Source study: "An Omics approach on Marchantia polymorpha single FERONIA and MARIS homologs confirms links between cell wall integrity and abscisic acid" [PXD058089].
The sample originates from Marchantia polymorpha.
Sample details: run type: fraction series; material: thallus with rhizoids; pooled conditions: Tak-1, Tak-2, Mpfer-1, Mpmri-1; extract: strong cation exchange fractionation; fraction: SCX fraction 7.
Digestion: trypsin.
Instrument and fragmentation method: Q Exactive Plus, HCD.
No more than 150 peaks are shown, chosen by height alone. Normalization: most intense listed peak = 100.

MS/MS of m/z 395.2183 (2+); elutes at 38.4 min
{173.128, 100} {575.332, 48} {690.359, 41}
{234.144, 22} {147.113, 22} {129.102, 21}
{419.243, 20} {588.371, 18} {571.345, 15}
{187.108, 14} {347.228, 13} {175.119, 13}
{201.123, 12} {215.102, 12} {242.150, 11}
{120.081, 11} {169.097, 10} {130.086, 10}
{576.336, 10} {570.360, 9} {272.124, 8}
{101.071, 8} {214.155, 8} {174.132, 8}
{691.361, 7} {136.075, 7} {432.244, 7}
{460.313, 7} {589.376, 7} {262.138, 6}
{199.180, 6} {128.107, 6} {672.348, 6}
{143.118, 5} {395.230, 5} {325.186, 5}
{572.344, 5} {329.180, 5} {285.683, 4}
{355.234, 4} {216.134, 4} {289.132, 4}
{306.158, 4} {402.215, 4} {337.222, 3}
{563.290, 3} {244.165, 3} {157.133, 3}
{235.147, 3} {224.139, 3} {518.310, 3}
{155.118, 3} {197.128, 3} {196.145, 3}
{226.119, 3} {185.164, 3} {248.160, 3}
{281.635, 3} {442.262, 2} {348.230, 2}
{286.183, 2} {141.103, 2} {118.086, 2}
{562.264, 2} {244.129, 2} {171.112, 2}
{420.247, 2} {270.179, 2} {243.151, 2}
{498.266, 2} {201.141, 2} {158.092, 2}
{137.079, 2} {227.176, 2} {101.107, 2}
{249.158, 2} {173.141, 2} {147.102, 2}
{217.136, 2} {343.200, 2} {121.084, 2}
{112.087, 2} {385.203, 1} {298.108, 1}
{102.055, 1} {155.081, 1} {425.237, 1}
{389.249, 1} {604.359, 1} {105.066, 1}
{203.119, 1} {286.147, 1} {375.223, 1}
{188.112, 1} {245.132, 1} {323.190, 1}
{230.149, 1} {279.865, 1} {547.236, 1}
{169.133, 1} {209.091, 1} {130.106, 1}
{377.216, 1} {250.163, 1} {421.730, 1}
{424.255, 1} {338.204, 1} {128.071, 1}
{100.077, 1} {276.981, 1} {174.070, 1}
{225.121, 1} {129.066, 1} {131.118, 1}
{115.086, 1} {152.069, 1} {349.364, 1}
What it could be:
1. VDGVLMR [0.99]
Elemental formula: C33H60N10O10S
Calculated mass: 788.4215 Da
Precursor error: +0.7 ppm
Taxon: Marchantia polymorpha
Stretches of unproven order: none
Explained peaks: y1 (175.119) | y2 (306.158) | y3 (419.243) | y4 (518.310) | y5 (575.332) | y6 (690.359) | b2 (215.102) | b3 (272.124) | y1-NH3 (158.092) | y2-NH3 (289.132) | y3-NH3 (402.215) | y6-H2O (672.348) | a2 (187.108) | a3 (244.129) | internal-GVL (270.179) | immonium R-NH3 (112.087) | a2 iso1 (188.112) | y3 iso1 (420.247) | y5 iso1 (576.336) | y6 iso1 (691.361)